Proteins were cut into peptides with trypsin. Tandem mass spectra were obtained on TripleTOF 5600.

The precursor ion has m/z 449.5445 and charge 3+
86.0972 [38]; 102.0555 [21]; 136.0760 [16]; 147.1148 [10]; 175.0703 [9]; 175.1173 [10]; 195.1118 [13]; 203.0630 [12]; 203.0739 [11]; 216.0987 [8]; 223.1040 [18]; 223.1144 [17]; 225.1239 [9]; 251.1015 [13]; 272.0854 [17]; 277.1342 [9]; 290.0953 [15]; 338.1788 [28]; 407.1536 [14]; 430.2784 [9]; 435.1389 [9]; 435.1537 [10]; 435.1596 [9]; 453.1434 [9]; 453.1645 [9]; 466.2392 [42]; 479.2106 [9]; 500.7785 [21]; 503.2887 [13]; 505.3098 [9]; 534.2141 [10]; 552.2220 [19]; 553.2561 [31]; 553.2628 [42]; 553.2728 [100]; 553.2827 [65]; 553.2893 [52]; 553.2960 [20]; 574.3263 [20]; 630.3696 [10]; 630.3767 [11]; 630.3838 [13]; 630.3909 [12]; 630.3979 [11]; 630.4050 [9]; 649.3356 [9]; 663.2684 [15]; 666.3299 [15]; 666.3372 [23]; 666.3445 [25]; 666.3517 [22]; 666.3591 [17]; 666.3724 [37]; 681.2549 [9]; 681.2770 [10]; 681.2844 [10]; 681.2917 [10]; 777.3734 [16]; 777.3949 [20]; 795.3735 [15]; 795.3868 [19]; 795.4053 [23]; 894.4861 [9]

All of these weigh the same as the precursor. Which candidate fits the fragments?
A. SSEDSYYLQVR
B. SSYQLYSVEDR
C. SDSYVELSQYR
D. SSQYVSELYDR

Chosen: C (SDSYVELSQYR).

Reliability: 0.99
Peak annotations:
* 553.2728 = y4
* 466.2392 = y3
* 86.0972 = imm L/I
* 338.1788 = y2
* 795.4053 = y6
* 102.0555 = imm E
* 777.3949 = y6-H2O
* 552.2220 = b5
* 272.0854 = b3-H2O
* 666.3591 = y5
* 136.0760 = imm Y
* 290.0953 = b3
* 663.2684 = b6-H2O
* 203.0630 = b2
* 681.2770 = b6
* 435.1537 = b4-H2O
* 175.1173 = y1
* 534.2141 = b5-H2O
* 479.2106 = int. SYVE
* 175.0703 = a2
* 453.1645 = b4
* 649.3356 = y5-NH3